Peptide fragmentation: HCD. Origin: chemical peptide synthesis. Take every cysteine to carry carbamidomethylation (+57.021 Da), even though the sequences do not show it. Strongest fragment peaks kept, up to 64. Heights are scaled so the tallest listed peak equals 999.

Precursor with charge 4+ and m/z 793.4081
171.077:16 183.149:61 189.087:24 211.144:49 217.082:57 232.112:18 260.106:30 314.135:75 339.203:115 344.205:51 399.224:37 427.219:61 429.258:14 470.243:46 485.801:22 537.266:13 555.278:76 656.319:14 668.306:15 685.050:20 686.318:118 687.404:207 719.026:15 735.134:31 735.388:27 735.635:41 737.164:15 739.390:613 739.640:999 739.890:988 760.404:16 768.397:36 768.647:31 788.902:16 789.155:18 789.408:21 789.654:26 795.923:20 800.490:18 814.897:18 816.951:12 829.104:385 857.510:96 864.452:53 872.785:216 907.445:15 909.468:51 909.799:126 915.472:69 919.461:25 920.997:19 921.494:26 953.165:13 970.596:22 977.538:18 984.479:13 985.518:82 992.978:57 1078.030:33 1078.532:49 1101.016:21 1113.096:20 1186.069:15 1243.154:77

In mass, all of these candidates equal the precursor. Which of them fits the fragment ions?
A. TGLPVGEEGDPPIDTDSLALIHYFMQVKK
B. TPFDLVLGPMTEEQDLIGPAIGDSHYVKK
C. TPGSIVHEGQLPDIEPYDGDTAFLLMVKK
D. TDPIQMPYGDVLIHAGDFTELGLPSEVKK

D, i.e. TDPIQMPYGDVLIHAGDFTELGLPSEVKK. Tally of matched b and y ions: 1 for A, 0 for B, 1 for C and 27 for D.

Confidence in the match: 0.99
Labelled peaks:
y27(4+) M+1: 739.640
y27(4+) M+2: 739.890
y27(4+): 739.390
y23(3+): 829.104
y24(3+): 872.785
y6: 687.404
b6: 686.318
internal-PIQ: 339.203
y8: 857.510
y27(3+): 985.518
y23(2+): 1243.154
b5: 555.278
b3: 314.135
y25(3+): 915.472
b4: 427.219
b2: 217.082
y16(2+): 864.452
y6(2+): 344.205
internal-PIQM: 470.243
a4: 399.224
y17(2+) M+1: 921.494
precursor-17(4+) M+2: 789.654
a2: 189.087
y9(2+): 485.801
y9: 970.596
precursor-17(4+) M+1: 789.408
b20(2+): 1101.016
y19(3+): 685.050
y15(2+): 795.923
y21(2+): 1113.096
y17(2+): 920.997
y18(2+): 977.538
y7: 800.490
precursor-17(4+): 789.155
precursor-18(4+): 788.902
y14(2+): 760.404
b6-18: 668.306
b22(2+): 1186.069
y8(2+): 429.258
y26(3+): 953.165
b5-18: 537.266